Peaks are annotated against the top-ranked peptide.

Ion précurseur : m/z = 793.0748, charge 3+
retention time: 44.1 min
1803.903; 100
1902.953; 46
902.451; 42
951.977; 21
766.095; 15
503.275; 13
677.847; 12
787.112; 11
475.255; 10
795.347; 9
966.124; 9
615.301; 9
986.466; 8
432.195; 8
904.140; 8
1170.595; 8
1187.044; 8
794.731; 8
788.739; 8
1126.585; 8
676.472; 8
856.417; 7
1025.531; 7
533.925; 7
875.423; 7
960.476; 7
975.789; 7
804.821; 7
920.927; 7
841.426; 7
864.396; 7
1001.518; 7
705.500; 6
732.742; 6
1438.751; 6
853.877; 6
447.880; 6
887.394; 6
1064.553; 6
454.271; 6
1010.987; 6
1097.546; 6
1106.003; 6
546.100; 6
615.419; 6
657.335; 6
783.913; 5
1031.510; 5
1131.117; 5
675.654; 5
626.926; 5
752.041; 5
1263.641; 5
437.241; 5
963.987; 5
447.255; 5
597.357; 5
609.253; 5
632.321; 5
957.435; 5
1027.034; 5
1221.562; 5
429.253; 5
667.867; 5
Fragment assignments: y4 at 503.275; y15 at 1803.903; y15^2 at 902.451; y16 +V at 1902.953; y16^2 at 951.977; y17^2 +V at 1001.518; b4 at 475.255; b17-NH3^2 at 986.466; a4 at 447.255
Sequence: EFVVVPEVEFSREDLVNEIK
Chance of being right: 60%
Measured neutral mass: 2376.203 Da

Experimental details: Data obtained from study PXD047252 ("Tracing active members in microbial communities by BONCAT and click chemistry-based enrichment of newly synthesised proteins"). Species in the dataset: Saccharomyces cerevisiae and Escherichia coli str. K-12 substr. W3110. Experimental condition: extract: newly synthesised protein eluate (amino acid-blocked streptavidin beads). Enzymatic digestion was performed using trypsin. Measured on Bruker Daltonics timsTOF series.